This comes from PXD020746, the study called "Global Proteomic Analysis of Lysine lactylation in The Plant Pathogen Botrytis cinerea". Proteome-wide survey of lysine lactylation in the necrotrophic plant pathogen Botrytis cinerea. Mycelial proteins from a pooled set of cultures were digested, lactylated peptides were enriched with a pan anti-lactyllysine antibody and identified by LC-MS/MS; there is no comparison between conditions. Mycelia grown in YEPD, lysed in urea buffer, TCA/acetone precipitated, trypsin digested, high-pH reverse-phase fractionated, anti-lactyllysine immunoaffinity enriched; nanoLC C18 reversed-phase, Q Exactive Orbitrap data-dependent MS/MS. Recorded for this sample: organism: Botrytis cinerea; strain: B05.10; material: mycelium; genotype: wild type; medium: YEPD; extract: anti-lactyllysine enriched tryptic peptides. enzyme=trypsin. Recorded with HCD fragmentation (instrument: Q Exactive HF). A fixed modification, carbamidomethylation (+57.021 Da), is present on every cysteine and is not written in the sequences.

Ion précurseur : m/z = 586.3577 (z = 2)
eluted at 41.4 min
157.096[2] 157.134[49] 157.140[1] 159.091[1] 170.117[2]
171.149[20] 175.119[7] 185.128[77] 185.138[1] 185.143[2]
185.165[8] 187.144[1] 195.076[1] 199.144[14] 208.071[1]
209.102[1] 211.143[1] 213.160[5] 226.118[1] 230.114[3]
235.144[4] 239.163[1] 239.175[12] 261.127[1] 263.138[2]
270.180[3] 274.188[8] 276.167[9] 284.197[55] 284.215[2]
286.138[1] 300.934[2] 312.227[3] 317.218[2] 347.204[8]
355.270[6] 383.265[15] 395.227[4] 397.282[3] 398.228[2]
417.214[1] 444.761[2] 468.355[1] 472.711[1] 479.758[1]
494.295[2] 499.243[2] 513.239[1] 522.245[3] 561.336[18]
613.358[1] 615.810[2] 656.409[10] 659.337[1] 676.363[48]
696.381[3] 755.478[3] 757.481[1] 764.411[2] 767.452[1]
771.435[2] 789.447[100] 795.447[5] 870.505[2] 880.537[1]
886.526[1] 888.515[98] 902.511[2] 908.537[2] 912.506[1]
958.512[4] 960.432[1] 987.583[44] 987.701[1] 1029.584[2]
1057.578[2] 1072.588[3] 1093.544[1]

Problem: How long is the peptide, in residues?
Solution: A total of 10 residues.

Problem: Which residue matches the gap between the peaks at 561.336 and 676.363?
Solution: The spacing of 115.027 matches aspartate (D), whose residue mass is 115.027.

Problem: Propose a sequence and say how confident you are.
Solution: ALVVIDK[+86.0368]ATR - 90%

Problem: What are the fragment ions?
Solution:
- 175.12: y1 +R
- 276.17: y2 +T
- 347.20: y3 +A
- 561.34: y4 +K[+86.0368]
- 676.36: y5 +D
- 789.45: y6 +I
- 395.23: y6++
- 888.52: y7 +V
- 444.76: y7++
- 987.58: y8 +V
- 494.30: y8++
- 185.13: b2 +AL
- 284.20: b3 +V
- 383.27: b4 +V
- 659.34: y5-NH3
- 771.44: y6-H2O
- 870.51: y7-H2O
- 157.13: a2
- 355.27: a4
- 171.15: int. VV-CO
- 185.17: int. LV-CO
- 199.14: int. VV
- 213.16: int. LV
- 312.23: int. LVV

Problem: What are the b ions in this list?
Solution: b2, b3 and b4.

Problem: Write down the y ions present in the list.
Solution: y1, y2, y3, y4, y5, y6, y7 and y8.